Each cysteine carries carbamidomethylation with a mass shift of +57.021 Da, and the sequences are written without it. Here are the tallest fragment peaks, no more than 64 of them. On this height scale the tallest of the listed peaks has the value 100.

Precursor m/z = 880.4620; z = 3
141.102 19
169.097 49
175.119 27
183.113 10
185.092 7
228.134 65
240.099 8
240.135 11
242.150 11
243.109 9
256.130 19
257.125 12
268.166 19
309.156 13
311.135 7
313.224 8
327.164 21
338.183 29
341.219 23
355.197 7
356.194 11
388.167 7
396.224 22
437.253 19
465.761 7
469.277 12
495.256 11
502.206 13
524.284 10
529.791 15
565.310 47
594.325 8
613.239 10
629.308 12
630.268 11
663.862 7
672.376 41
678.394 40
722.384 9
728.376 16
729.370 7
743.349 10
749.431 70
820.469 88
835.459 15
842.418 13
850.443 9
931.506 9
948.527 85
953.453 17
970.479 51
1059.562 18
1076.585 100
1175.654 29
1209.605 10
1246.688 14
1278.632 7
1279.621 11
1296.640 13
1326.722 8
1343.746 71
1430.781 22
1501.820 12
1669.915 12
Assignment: GAVIQCVNQPAASPAVQQAAIQVYR, probability 0.99
Modifications: only the fixed ones | Calculated mass: 2638.3650 Da | Mass error: -0.3 ppm | Backbone bonds with an ion: 21 of 24 | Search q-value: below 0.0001
Fragment ions:
141.102 19 int PA-CO
169.097 49 int PA
175.119 27 y1
183.113 10 ?
185.092 7 int SP
228.134 65 b3
240.099 8 ?
240.135 11 int PAA
242.150 11 int IQ
243.109 9 int NQ
256.130 19 int ASP
257.125 12 int QQ
268.166 19 int PAV
309.156 13 ?
311.135 7 ?
313.224 8 a4
327.164 21 int PAAS
338.183 29 y2
341.219 23 b4
355.197 7 int SPAV
356.194 11 int VQQ
388.167 7 int QCV
396.224 22 int PAVQ
437.253 19 y3
465.761 7 ?
469.277 12 b5
495.256 11 int PAASPA
502.206 13 int QCVN
524.284 10 int PAVQQ
529.791 15 ?
565.310 47 y4
594.325 8 ?
613.239 10 ?
629.308 12 b6
630.268 11 ?
663.862 7 y12-NH3++
672.376 41 y12++
678.394 40 y5
722.384 9 ?
728.376 16 b7
729.370 7 ?
743.349 10 ?
749.431 70 y6
820.469 88 y7
835.459 15 y16++
842.418 13 b8
850.443 9 ?
931.506 9 y8-NH3
948.527 85 y8
953.453 17 b9-NH3
970.479 51 b9
1059.562 18 y9-NH3
1076.585 100 y9
1175.654 29 y10
1209.605 10 b12
1246.688 14 y11
1278.632 7 b13-H2O
1279.621 11 b13-NH3
1296.640 13 b13
1326.722 8 y12-NH3
1343.746 71 y12
1430.781 22 y13
1501.820 12 y14
1669.915 12 y16

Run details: The sample derives from Dicentrarchus labrax. Sample details: material: blood serum. Digestion enzyme: trypsin. The instrument in this experiment was Orbitrap Exploris 480.